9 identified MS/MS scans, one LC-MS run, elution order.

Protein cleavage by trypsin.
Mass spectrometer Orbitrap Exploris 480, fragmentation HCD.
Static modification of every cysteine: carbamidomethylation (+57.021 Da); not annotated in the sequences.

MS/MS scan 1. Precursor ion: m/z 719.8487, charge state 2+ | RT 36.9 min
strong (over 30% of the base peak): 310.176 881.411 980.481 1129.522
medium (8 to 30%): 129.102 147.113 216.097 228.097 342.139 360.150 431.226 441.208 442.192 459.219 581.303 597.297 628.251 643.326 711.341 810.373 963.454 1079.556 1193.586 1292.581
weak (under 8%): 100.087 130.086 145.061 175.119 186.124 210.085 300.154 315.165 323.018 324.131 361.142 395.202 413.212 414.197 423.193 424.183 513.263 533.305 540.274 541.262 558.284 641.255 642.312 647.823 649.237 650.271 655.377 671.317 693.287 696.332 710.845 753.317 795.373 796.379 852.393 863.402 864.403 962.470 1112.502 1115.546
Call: GSTNVVANDRDYK
Probability correct: 99%
Precursor mass error: -1.4 ppm; Cleavages seen: 10 of 12
Peak assignments: y8 = 980.48; y7 = 881.41; y2 = 310.18; b11 = 1129.52; b5 = 459.22; y6 = 810.37; b5-NH3 = 442.19; y4 = 581.30; b4 = 360.15; y1 = 147.11; y9 = 1079.56; b3-H2O = 228.10; a5 = 431.23; precursor-NH3 2+ = 711.34; y1-H2O = 129.10; y10 = 1193.59; b4-H2O = 342.14; y8-NH3 = 963.45; int. TN = 216.10; y7 2+ = 441.21; y10 2+ = 597.30; b12 = 1292.58; y7-H2O isotope = 864.40; b6 = 558.28; y8-H2O = 962.47; y7-H2O = 863.40; y9 2+ = 540.27; b11-NH3 = 1112.50; y11 2+ = 647.82; y1-NH3 = 130.09; y5 = 696.33; b2 = 145.06; precursor-H2O 2+ = 710.85; b6-NH3 = 541.26; int. TNV = 315.17

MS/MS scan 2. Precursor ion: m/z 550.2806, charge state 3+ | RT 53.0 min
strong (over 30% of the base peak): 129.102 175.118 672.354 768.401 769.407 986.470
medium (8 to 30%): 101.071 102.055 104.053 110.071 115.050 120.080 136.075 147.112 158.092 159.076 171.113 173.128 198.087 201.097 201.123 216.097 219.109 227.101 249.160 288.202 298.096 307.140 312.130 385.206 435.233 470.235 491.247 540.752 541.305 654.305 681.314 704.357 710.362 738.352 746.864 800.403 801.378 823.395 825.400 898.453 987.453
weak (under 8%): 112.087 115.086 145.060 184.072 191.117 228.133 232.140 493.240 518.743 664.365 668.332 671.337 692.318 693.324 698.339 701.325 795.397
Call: RPEGIDRDGMYAIR
Probability correct: 99%
Precursor mass error: +2.9 ppm; Cleavages seen: 7 of 13
Peak assignments: y1 = 175.12; imm(M) = 104.05; y8 2+ = 491.25; y13 2+ = 746.86; imm(Y) = 136.08; imm(E) = 102.06; y6 = 710.36; y2 = 288.20; y7 = 825.40; y13-NH3 2+ = 738.35; b8 2+ = 470.24; y1-NH3 = 158.09; b12 2+ = 681.31; y12 2+ = 698.34; imm(R-NH3) = 112.09; b6 = 668.33

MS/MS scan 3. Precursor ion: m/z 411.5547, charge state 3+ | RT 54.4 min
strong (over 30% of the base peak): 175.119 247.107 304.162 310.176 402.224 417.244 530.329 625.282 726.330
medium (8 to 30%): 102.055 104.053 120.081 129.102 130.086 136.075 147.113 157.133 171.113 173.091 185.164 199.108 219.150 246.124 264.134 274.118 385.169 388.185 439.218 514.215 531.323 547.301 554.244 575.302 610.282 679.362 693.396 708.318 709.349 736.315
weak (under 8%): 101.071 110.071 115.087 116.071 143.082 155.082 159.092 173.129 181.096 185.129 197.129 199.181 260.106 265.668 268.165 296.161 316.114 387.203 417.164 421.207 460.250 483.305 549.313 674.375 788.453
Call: EAIMGAIPM[+15.9949]KR
Probability correct: 90%
Precursor mass error: +0.5 ppm; Cleavages seen: 4 of 10
Peak assignments: y1 = 175.12; y4 = 547.30; a1 = 102.06; imm(M) = 104.05; a2 = 173.09; y4-CH4SO = 483.31; y8 2+ = 460.25; y7 = 788.45; b3-H2O = 296.16

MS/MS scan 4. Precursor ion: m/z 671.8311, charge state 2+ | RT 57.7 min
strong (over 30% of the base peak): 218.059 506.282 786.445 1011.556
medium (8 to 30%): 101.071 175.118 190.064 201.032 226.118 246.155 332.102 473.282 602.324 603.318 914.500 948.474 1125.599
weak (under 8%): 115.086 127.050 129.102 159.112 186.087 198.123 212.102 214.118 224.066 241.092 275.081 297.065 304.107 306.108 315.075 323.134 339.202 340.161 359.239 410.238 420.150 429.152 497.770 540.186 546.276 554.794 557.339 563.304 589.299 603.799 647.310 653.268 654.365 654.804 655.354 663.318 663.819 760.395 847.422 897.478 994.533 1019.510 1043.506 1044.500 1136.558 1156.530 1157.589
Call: GCNPQLAENLAR
Probability correct: 99%
Precursor mass error: +1.3 ppm; Cleavages seen: 9 of 11
Peak assignments: y9 = 1011.56; y7 = 786.45; b2 = 218.06; y9 2+ = 506.28; y10 = 1125.60; y5 = 602.32; int. PQ = 226.12; y8 = 914.50; b3 = 332.10; y4 = 473.28; y1 = 175.12; y2 = 246.16; imm(Q) = 101.07; a2 = 190.06; b5-NH3 = 540.19; int. PQL = 339.20; y10 2+ = 563.30; y8-NH3 = 897.48; y9-NH3 2+ = 497.77; int. NPQ = 340.16; y6-H2O = 655.35; precursor-NH3 2+ isotope = 663.82; precursor-NH3 2+ = 663.32; int. CN = 275.08; b6-NH3 = 653.27; y3 = 359.24; b3-NH3 = 315.08; y9-NH3 = 994.53; y10-NH3 2+ = 554.79; int. PQ-CO = 198.12; a3 = 304.11; b4 = 429.15; int. PQLA = 410.24; int. NP = 212.10

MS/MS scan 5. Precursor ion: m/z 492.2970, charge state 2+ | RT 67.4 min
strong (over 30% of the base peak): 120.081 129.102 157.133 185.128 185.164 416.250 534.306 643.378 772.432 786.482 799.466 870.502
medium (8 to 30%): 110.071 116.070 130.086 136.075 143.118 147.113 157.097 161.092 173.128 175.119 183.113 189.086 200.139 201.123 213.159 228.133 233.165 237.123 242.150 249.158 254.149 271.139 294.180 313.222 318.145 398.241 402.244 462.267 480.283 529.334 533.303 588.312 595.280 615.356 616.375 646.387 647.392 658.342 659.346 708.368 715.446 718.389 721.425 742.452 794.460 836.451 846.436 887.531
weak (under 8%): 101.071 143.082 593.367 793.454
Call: IAGVNIPTAK
Probability correct: 99%
Precursor mass error: -1.7 ppm; Cleavages seen: 7 of 9
Peak assignments: y8 = 799.47; y4 = 416.25; a2 = 157.13; y9 = 870.50; b2 = 185.13; y6 = 643.38; y1-H2O = 129.10; b3 = 242.15; b7-H2O = 647.39; y1 = 147.11; y2-NH3 = 201.12; y2-H2O = 200.14; int. AGV = 228.13; y1-NH3 = 130.09; int. GVN = 271.14; y5 = 529.33; y4-H2O = 398.24
Another precursor seems to contribute: STFLASVTR (2+, m/z 491.27): y1 = 175.12; b2 = 189.09; y4 = 462.27; y5 = 533.30; y6 = 646.39; y7 = 793.45

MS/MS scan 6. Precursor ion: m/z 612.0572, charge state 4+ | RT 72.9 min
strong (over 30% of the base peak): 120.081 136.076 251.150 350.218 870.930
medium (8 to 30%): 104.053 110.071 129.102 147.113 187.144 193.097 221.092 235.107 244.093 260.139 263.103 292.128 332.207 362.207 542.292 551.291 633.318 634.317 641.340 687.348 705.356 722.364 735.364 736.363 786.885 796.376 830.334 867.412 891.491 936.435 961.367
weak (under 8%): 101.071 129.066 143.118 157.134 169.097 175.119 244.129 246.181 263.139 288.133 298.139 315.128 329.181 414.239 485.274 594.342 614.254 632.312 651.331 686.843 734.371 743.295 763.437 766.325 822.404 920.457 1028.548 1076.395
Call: YGAADKVPAEAADSAHQGELAFVK
Probability correct: 99%
Precursor mass error: +1.0 ppm; Cleavages seen: 14 of 23
Peak assignments: imm(Y) = 136.08; y17 2+ = 870.93; imm(F) = 120.08; b2 = 221.09; y1-H2O = 129.10; y1 = 147.11; imm(H) = 110.07; b7 = 705.36; y15 2+ = 786.89; b3 = 292.13; b7-H2O = 687.35; y14 2+ = 722.36; a2 = 193.10; y8 = 891.49; y7 = 763.44; y13 2+ = 686.84; y16 2+ = 822.40; y12 2+ = 651.33; y18 2+ = 920.46; imm(Q) = 101.07; y2 = 246.18; int. PAE = 298.14; int. QGE = 315.13; y9 = 1028.55

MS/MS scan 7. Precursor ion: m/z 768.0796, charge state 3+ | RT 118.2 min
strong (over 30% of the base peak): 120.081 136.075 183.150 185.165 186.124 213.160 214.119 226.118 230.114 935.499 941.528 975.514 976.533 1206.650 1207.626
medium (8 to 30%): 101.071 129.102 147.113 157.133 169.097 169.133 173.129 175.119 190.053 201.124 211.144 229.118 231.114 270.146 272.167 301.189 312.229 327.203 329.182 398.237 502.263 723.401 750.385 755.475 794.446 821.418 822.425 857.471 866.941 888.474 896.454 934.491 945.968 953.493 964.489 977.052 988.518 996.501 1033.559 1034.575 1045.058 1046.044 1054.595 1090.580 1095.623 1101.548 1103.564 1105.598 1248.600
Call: NVIALSQMLVDQFGGKVPETR
Probability correct: 90%
Precursor mass error: +0.8 ppm; Cleavages seen: 7 of 20
Peak assignments: imm(F) = 120.08; a2 = 186.12; b2 = 214.12; y1 = 175.12; y4 = 502.26; b3 = 327.20; y18 2+ = 988.52; y13 2+ = 723.40; imm(Q) = 101.07; y16 2+ = 896.45; y19 2+ = 1045.06; b4 = 398.24; int. LSQ = 329.18

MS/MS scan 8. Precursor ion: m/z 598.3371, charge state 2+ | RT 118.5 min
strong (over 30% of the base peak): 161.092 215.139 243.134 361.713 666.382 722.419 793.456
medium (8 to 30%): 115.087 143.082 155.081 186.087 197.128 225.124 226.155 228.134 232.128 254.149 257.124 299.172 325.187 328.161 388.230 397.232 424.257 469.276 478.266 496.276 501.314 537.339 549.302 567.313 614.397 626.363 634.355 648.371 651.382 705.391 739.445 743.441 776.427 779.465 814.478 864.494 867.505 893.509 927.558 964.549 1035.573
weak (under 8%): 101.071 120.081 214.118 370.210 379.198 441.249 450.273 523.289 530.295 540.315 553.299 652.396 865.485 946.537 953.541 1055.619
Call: ELPGVAVLNAAAA
Probability correct: 99%
Precursor mass error: -1.0 ppm; Cleavages seen: 8 of 12
Peak assignments: y2 = 161.09; a2 = 215.14; b2 = 243.13; b7 = 666.38; int. PGVAV = 424.26; y2-H2O = 143.08; int. PGVA = 325.19; b10 = 964.55; int. PGVAVL = 537.34; int. PGV = 254.15; b9 = 893.51; int. GVA = 228.13; b8 = 779.47; b2-H2O = 225.12; b6 = 567.31; b7-H2O = 648.37; int. NAA = 257.12; int. LNA = 299.17; b5 = 496.28; y3 = 232.13; int. NAAA = 328.16; b5-H2O = 478.27; b11 = 1035.57; b6-H2O = 549.30; y11 = 953.54; b10-H2O = 946.54; y3-H2O = 214.12; y6 = 530.30; int. LNAA = 370.21; b4-H2O = 379.20
Another precursor seems to contribute: KGAALNAIQIAELLVNR (3+, m/z 598.69): y3 = 388.23; y4 = 501.31; y5 = 614.40; b7 = 626.36; b8 = 739.45; y6 = 743.44; y7 = 814.48; b9 = 867.51; y8 = 927.56; y9 = 1055.62

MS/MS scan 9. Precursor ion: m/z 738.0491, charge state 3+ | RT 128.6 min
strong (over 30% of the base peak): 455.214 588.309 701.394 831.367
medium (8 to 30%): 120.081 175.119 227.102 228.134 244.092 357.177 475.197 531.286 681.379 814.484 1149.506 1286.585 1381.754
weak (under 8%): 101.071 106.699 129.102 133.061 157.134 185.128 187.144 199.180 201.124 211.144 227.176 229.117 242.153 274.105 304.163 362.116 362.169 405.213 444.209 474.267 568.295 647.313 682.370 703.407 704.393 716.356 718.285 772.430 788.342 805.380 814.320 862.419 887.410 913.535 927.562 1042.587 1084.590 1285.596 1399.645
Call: DQISCNIPELDLLLGGGLER
Probability correct: 99%
Precursor mass error: +2.2 ppm; Cleavages seen: 14 of 19
Peak assignments: y6 = 588.31; y7 = 701.39; b7 = 831.37; int. PELD = 455.21; y5 = 531.29; b2 = 244.09; int. NI = 228.13; y8 = 814.48; int. PE = 227.10; y13 = 1381.75; y1 = 175.12; b3 = 357.18; int. PELDLL = 681.38; int. ISCN = 475.20; b6 = 718.29; imm(Q) = 101.07; int. IS = 201.12; int. PELDL = 568.30; y9 = 927.56; int. LL-CO = 199.18; y4 = 474.27; int. LD = 229.12; y10 = 1042.59; int. LL = 227.18; int. SCN = 362.12; int. IP = 211.14; y2 = 304.16; b4 = 444.21